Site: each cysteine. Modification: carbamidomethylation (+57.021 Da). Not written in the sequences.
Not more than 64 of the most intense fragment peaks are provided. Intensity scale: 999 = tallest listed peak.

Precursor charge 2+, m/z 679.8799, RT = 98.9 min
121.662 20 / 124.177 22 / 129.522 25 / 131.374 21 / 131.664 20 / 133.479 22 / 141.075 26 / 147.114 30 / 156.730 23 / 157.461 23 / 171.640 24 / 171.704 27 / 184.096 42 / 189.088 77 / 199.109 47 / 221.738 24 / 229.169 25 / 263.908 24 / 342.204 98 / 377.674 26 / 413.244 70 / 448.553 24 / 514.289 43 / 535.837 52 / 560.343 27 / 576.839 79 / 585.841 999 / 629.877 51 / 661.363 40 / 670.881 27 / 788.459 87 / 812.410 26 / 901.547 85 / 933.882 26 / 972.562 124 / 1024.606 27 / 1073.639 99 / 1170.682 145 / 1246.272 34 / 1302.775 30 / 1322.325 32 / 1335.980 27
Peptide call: TSPTAIK(+100.02)NSIVK
Confidence: high, 98%
PTMs: succinylation on K7
Formula: C59H103N15O21
Precursor error: -0.0 ppm
Matched intensity: 73%
Bonds covered: 7 of 11
Neutral mass: 1357.745 Da
Order taken from the database: T1-S2, N8-V11
Peak labels: 585.841 = y10++, 1170.682 = y10+, 972.562 = y8+, 1073.639 = y9+, 342.204 = internal IK(+100.02), 788.459 = y6+, 901.547 = y7+, 576.839 = y10-H2O++, 189.088 = b2+, 413.244 = internal AIK(+100.02), 199.109 = internal PT, 514.289 = internal TAIK(+100.02), 147.114 = y1+, 560.343 = y5+, 670.881 = precursor-H2O++

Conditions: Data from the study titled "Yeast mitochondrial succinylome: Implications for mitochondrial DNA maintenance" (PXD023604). Sample from Saccharomyces cerevisiae. The study maps lysine succinylation of proteins in purified mitochondria of Saccharomyces cerevisiae. Mitoplasts from wild type and an LSC1 deletion strain (succinyl-CoA ligase subunit) were analysed in biological triplicates, with anti-succinyllysine enrichment and a protein background aliquot. Sample conditions: material: mitochondria (mitoplasts); genotype: wild type; extract: anti-succinyllysine enrichment. Enzymatic digestion was performed using trypsin. Setup: LTQ Orbitrap Elite, HCD.